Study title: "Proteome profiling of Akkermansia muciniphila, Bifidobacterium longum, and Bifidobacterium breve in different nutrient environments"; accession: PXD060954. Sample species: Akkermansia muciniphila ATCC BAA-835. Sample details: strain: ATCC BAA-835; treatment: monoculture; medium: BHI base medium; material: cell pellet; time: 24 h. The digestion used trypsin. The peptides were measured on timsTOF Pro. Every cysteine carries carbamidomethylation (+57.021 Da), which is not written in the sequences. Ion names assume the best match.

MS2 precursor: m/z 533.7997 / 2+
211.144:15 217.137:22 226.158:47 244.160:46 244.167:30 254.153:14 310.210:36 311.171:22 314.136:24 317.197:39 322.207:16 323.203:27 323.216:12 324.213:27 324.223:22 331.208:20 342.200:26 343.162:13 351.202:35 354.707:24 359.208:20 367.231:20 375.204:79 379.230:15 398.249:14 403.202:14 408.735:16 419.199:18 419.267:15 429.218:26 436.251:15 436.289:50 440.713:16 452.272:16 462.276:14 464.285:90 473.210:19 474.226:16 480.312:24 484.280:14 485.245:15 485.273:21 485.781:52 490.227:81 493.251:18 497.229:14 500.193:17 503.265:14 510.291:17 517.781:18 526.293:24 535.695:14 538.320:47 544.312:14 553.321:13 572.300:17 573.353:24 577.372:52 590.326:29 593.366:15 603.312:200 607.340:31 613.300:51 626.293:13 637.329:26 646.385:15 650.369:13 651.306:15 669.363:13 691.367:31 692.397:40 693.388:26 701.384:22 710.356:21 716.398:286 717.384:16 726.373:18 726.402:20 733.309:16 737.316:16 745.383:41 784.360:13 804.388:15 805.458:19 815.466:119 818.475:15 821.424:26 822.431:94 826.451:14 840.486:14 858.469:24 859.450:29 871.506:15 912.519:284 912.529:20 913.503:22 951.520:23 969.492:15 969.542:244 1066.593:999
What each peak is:
| m/z | ion |
|---|---|
| 244.167 | y2 |
| 375.204 | y3 |
| 490.227 | y4 |
| 603.312 | y5 |
| 716.398 | y6 |
| 815.466 | y7 |
| 912.519 | y8 |
| 969.542 | y9 |
| 485.273 | y9^2 |
| 351.202 | b4 |
| 464.285 | b5 |
| 577.372 | b6 |
| 692.397 | b7 |
| 473.210 | y4-NH3 |
| 951.520 | y9-H2O |
| 436.289 | a5 |
| 1066.593 | prec |
| 310.210 | int. PVL |
| 342.200 | int. LID |
| 367.231 | int. GPVL |
| 538.320 | int. PVLID |
| 669.363 | int. PVLIDM |
Peptide call: PGPVLIDMPK
P(correct): 0.99
PTMs: none | Precursor mass error: -4.1 ppm | Explained intensity: 62% | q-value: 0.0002 | From protein: Acetolactate synthase (Amuc_1650, B2UM25) | Location: 166-175 | Neutral mass: 1065.585 Da